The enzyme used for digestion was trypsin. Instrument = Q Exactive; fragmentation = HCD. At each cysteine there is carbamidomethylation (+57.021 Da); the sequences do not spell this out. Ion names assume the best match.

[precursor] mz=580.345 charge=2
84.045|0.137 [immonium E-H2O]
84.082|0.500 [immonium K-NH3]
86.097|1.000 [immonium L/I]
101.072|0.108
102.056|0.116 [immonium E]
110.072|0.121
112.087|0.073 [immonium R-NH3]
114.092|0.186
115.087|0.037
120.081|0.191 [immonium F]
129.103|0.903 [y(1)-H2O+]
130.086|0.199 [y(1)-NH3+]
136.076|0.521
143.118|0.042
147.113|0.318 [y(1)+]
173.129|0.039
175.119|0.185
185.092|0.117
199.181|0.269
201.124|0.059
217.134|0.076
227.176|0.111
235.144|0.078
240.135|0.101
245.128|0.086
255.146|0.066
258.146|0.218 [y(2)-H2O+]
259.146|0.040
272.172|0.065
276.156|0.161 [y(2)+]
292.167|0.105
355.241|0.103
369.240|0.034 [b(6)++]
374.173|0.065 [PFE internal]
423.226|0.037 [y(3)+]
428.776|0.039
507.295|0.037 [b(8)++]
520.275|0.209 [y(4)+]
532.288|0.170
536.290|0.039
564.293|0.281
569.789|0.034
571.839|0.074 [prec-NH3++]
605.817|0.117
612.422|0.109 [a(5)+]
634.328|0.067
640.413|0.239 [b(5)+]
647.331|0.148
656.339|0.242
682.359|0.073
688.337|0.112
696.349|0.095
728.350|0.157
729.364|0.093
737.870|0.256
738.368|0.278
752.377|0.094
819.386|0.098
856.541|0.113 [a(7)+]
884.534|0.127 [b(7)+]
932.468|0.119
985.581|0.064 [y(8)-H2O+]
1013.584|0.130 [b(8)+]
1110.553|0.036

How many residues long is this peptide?
Residue count: 9.

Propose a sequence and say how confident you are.
RKEILPFEK
Confidence: 0.99

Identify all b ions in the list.
b5, b6, b7 and b8.

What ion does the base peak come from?
The peak at m/z 86.097 belongs to immonium L/I, i.e. the immonium ion of leucine or isoleucine.

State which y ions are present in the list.
y1, y2, y3 and y4.